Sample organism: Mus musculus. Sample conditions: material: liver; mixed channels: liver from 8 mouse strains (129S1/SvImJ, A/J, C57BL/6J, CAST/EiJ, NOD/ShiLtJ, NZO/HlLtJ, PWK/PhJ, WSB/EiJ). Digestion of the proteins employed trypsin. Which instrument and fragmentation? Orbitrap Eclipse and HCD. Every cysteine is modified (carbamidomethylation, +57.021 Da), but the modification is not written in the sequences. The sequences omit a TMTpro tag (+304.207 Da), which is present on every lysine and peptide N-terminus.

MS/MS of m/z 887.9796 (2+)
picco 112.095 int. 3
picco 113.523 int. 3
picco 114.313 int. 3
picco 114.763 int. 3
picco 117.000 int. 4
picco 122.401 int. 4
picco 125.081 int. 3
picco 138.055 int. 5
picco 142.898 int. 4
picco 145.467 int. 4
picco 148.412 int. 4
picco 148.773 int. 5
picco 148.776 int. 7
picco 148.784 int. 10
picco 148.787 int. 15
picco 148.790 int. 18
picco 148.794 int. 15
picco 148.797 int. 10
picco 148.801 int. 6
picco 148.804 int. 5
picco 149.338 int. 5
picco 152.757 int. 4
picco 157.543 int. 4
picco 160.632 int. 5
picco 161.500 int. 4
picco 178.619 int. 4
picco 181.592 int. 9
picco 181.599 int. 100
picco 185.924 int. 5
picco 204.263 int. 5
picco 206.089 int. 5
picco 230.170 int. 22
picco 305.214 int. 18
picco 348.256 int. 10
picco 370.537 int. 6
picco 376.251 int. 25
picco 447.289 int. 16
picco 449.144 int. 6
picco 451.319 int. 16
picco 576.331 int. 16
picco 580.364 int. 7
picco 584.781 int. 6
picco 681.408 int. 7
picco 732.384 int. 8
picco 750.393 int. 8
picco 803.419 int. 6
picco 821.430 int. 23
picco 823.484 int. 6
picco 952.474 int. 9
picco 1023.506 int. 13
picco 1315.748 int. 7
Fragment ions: 451.319 (y1 +K), 580.364 (y2 +E), 681.408 (y3 +T), 823.484 (y5 +AA), 376.251 (b1 +A), 447.289 (b2 +A), 576.331 (b3 +E), 750.393 (b5 +SS), 821.430 (b6 +A), 952.474 (b7 +M), 1023.506 (b8 +A), 732.384 (b5-H2O), 803.419 (b6-H2O), 348.256 (a1), 305.214 (whole tag)
Match: AAESSAMAATEK
Confidence: 99%
Could also be: -
Molecular formula: C62[13C]14H129N15[15N]4O26S; Precursor mass error: +1.0 ppm; Share of listed intensity explained: 37%; Bond coverage: 10 of 11; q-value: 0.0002; Protein match: NADH dehydrogenase [ubiquinone] 1 alpha subcomplex subunit 7 (Ndufa7, Q9Z1P6); Location: 81-92; Protein's organism: Mus musculus; Observed mass: 1773.945 Da; Order not shown by the fragments: none